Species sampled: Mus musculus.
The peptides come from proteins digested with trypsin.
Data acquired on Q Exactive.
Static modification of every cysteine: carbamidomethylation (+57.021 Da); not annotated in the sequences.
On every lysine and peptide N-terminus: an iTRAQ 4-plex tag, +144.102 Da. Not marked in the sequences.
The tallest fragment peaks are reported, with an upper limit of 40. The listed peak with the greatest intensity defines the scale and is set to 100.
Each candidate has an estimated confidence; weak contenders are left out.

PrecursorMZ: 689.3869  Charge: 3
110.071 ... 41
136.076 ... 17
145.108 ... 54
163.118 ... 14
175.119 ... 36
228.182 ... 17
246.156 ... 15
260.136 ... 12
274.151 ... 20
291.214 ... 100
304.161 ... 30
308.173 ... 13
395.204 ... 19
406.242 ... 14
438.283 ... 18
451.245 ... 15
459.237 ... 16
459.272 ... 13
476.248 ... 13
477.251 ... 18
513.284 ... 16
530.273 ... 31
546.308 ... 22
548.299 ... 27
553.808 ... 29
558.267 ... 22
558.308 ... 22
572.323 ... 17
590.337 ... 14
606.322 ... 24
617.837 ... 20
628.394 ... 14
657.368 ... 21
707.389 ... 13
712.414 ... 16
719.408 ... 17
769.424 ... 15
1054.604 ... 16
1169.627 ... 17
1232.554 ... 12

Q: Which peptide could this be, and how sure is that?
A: YSLKPNDQILAEDK
Confidence: 0.99

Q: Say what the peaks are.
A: Y immonium (136.076); intact tag (145.108); y1 (291.214); b1 (308.173); b2 (395.204); y2 (406.242); b7^2+ (553.808); y4 (606.322); b8^2+ (617.837); y5 (719.408)

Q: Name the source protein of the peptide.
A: Adenosine kinase (Adk, P55264), residues 47 to 60.

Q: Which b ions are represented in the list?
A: b1, b2, b7 and b8.